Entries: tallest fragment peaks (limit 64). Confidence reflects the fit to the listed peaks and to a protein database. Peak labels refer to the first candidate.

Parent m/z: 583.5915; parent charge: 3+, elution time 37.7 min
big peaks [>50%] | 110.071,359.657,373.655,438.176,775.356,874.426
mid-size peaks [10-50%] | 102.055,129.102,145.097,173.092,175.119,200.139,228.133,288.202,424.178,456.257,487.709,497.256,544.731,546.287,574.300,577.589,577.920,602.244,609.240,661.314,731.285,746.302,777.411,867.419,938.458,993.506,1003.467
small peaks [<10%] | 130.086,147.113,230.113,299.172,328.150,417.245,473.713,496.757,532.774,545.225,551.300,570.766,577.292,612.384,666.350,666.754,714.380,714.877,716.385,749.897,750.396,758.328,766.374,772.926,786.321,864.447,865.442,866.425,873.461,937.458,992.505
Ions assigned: 175.12 (y_1) | 288.20 (y_2) | 417.25 (y_3) | 546.29 (y_4) | 661.31 (y_5) | 775.36 (y_6) | 874.43 (y_7) | 1003.47 (y_8) | 570.77 (y_9(2+)) | 609.24 (b_4) | 746.30 (b_5) | 373.66 (b_5(2+)) | 438.18 (b_6(2+)) | 487.71 (b_7(2+)) | 544.73 (b_8(2+)) | 602.24 (b_9(2+)) | 731.29 (b_11(2+)) | 758.33 (y_6-NH3) | 577.59 (parent-H2O(3+)) | 577.92 (parent-NH3(3+)) | 102.06 (imm(E)) | 110.07 (imm(H))
Sequence: REYC(+57.02)HEVNDEELR, near certain, 99%
Modifications: carbamidomethylation on C4 | Chemical formula: C71H109N23O27S | Calculated monoisotopic mass: 1747.7584 Da | Backbone bonds with an ion: 9 of 12 | Source protein: Polyribonucleotide nucleotidyltransferase (pnp, A0A6N2RIY3) | Location: 233-245 | Organism: Bacteroides intestinalis | Order not shown by the fragments: R1-C4

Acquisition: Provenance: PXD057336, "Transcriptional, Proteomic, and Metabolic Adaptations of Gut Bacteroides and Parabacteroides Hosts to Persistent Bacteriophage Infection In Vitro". Digestion: trypsin. Instrument: Orbitrap Exploris 480 (fragmentation by HCD).